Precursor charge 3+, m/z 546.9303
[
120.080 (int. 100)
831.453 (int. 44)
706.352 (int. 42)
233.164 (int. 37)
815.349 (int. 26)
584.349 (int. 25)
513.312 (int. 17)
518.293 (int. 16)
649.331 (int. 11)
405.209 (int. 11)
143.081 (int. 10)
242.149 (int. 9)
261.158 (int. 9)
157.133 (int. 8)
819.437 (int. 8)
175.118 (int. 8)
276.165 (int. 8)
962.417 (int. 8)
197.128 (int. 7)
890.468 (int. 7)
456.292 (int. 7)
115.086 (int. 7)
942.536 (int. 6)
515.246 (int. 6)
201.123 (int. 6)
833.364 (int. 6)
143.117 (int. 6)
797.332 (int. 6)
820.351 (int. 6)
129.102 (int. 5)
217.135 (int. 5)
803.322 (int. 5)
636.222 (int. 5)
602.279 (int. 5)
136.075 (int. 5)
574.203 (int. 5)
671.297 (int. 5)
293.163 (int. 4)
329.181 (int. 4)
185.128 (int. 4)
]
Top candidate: ANETM(+31.99)GIALGMIETR
Conf.: 0.85
Modified residues: dioxidation on M5; Formula: C66H115N19O25S2; Theoretical neutral mass: 1637.7753 Da; Bond coverage: 9 of 14; Neutral mass: 1637.769 Da
Identified fragments: 706.352 = y6, 518.293 = y4, 649.331 = y5, 405.209 = y3, 242.149 = int(GIA), 819.437 = y7, 175.118 = y1, 276.165 = y2, 890.468 = y8, 820.351 = b8, 803.322 = b8-NH3, 636.222 = b6

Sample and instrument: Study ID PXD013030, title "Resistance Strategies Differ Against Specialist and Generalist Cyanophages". Recorded for this sample: organism: Synechococcus; treatment: cyanophage infection. Digestion of the proteins employed trypsin. Instrument and fragmentation method: Q Exactive, HCD.